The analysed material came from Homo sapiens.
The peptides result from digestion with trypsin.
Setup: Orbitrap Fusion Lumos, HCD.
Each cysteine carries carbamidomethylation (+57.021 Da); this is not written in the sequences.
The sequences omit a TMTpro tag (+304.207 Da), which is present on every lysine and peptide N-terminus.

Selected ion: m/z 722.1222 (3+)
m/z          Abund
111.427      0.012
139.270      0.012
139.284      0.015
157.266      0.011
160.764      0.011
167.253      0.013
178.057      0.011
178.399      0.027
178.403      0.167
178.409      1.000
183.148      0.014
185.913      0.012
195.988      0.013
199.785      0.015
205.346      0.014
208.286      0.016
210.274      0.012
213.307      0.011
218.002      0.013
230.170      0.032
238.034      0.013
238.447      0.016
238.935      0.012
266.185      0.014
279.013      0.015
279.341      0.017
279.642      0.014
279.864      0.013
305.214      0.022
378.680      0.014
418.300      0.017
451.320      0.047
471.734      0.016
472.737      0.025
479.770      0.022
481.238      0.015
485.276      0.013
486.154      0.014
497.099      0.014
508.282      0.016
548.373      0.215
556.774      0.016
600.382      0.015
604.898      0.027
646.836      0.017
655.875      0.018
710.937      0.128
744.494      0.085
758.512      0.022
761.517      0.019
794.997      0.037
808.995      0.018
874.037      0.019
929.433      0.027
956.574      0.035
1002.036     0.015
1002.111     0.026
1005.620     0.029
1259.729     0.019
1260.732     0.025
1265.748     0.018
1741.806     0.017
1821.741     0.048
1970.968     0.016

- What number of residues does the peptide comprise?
  A total of 12 residues.

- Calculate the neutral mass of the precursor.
  2163.345 Da, where the mass equals 3 times (m/z − 1.00728).

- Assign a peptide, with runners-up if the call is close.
  LGTSLKPDPVPK
Confidence: very high
Not ruled out: none

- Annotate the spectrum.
    305.21 intact tag
  418.30 b1
  451.32 y1
  548.37 y2
  604.90 b6^2
  710.94 b8^2
  744.49 y4
  795.00 y9^2
  809.00 b10^2
  874.04 y11^2
  956.57 y6